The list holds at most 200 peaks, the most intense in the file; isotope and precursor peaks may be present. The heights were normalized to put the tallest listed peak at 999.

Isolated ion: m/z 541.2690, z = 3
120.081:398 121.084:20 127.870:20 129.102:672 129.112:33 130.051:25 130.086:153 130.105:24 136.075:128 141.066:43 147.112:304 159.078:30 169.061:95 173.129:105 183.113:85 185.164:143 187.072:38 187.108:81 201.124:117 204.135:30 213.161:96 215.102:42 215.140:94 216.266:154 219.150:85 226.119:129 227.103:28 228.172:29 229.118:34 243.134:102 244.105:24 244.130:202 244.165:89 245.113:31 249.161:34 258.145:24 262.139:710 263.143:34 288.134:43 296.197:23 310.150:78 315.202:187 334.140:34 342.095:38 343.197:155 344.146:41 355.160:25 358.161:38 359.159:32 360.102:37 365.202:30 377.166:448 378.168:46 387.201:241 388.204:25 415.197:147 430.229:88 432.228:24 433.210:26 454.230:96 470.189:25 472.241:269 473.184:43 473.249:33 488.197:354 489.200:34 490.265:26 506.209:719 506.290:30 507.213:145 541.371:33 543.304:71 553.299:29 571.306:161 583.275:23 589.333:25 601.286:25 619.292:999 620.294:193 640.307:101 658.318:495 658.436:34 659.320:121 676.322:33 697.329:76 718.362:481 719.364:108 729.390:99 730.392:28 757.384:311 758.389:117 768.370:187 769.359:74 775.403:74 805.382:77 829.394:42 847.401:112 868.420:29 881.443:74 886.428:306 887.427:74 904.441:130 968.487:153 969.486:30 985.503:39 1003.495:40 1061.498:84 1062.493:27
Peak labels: y1 +K at 147.112, y2 +D at 262.139, y3 +D at 377.166, y4 +E at 506.209, y5 +I at 619.292, y5++ at 310.150, y6 +V at 718.362, y7 +E at 847.401, y9 +DV at 1061.498, b2 +EG at 187.072, b3 +F at 334.140, b4 +V at 433.210, b6 +KD at 676.322, b7 +V at 775.403, b8 +E at 904.441, b9 +V at 1003.495, y1-H2O at 129.102, y1-NH3 at 130.086, y2-H2O at 244.130, y2-NH3 at 245.113, y3-H2O at 359.159, y4-H2O at 488.197, y5-H2O at 601.286, y7-H2O at 829.394, b2-H2O at 169.061, b4-H2O at 415.197, b6-H2O at 658.318, b7-H2O at 757.384, b8-H2O at 886.428, b9-H2O at 985.503, a2 at 159.078, int. VI-CO at 185.164, int. DV-CO at 187.108, int. VE-CO at 201.124, int. VI at 213.161, int. DV at 215.102, int. IE-CO at 215.140, int. VK at 228.172, int. VE at 229.118, int. IE at 243.134, int. EDD-H2O at 342.095, int. VKD at 343.197, int. DVE at 344.146, int. IED at 358.161, int. EDD at 360.102, int. KDVE at 472.241, int. IEDD at 473.184, int. FVKD at 490.265, imm(F) at 120.081, imm(F) M+1 at 121.084, y2 M+1 at 263.143, y3 M+1 at 378.168, int. KDVE M+1 at 473.249, y4-H2O M+1 at 489.200, y4 M+1 at 507.213, y5 M+1 at 620.294, b6-H2O M+1 at 659.320, y6 M+1 at 719.364, b7-H2O M+1 at 758.389, b8-H2O M+1 at 887.427, y9 M+1 at 1062.493
Candidates, best first:
1. EGFVKDVEVIEDDK (prob. 0.99)
Mods: none
Molecular formula: C71H112N16O27
Theoretical neutral mass: 1620.7883 Da
Explained intensity: 76%
Protein's organism: Streptococcus mutans
Precursor neutral mass: 1620.785 Da
Peptide ends: one end was not made by the enzyme

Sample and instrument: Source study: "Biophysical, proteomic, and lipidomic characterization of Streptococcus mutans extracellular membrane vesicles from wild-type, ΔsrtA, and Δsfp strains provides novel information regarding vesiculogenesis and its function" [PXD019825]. Species sampled: Streptococcus mutans serotype C. Conditions of this sample: material: cytoplasmic membrane; medium: Terleckyj defined medium; genotype: srtA deletion. Cleaved with trypsin. Mass spectrometer: Q Exactive HF.